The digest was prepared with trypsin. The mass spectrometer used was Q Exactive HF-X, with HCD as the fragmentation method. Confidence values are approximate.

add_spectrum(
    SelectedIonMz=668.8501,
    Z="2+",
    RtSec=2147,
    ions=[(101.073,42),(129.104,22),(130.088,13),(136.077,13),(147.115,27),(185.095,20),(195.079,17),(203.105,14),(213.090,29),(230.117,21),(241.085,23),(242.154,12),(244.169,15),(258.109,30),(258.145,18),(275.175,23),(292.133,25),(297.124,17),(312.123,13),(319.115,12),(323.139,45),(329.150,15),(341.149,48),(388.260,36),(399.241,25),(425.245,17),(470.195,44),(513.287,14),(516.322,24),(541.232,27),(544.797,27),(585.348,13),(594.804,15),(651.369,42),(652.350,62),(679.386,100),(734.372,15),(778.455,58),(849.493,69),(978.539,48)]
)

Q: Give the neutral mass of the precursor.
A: 1335.686 Da, where the mass equals 2 times (m/z − 1.00728).

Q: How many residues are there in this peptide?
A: The peptide is 11 residues long.

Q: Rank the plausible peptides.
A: ETQEAVYQLQK [almost certain]

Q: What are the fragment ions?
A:
imm. Q: 101.073
y1-H2O: 129.104
y1-NH3: 130.088
imm. Y: 136.077
y1: 147.115
a2: 203.105
b2-H2O: 213.090
internal TQ: 230.117
internal QL: 242.154
y2-NH3: 258.145
y2: 275.175
internal YQ: 292.133
internal QEA: 329.150
b3-H2O: 341.149
y3: 388.260
b4-H2O: 470.195
y4: 516.322
b5-H2O: 541.232
y9-H2O 2+: 544.797
y5: 679.386
y6: 778.455
y7: 849.493
y8: 978.539

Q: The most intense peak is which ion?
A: mz=679.386; ion=y5; description=the last 5 residues (YQLQK), charge 1+